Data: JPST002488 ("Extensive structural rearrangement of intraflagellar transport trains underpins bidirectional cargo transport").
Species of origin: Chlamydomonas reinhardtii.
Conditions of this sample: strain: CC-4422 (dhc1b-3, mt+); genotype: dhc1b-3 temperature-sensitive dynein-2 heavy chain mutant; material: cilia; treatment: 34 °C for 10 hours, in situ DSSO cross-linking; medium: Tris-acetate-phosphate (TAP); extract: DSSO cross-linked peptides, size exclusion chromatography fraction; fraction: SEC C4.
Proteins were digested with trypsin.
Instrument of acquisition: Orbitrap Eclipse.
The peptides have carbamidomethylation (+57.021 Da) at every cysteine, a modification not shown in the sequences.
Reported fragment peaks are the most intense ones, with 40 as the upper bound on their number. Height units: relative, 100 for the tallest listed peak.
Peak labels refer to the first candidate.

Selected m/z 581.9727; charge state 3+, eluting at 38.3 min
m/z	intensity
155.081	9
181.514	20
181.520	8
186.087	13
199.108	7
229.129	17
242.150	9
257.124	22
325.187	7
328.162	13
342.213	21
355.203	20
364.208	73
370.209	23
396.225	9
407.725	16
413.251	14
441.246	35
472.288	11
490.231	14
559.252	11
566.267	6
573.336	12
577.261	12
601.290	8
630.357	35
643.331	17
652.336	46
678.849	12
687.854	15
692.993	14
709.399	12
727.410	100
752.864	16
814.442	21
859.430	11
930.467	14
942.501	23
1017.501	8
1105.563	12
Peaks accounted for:
y4	472.288
y5 +T	573.336
y6 +G	630.357
y7 +P	727.410
y7²⁺	364.208
y8 +S	814.442
y8²⁺	407.725
y10 +GA	942.501
y11 +Y	1105.563
y13²⁺ +PT	652.336
y14²⁺ +A	687.854
b3 +AGG	186.087
b4 +A	257.124
b5 +L	370.209
b6 +A	441.246
b10	859.430
b11 +A	930.467
b12 +S	1017.501
y7-H2O	709.399
y7-H2O²⁺	355.203
y13-H2O²⁺	643.331
y14-H2O²⁺	678.849
a4	229.129
a5	342.213
a6	413.251
int PG	155.081
int PT	199.108
int GAL	242.150
int PTYGA	490.231
int PTYGAS	577.261
Candidate peptides:
1) AGGALAPTYGASPGTSPLR (near certain)
Modifications: none | Molecular formula: C76H122N22O25 | Precursor mass error: +0.6 ppm | Bonds covered: 12 of 18 | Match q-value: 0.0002 | Source protein: Uncharacterized protein (CHLRE_07g313900v5, A0A2K3DII5) | Location: 809-827 | Organism: Chlamydomonas reinhardtii | Precursor neutral mass: 1742.896 Da | Order not shown by the fragments: A1-G3, P7-T8, S16-R19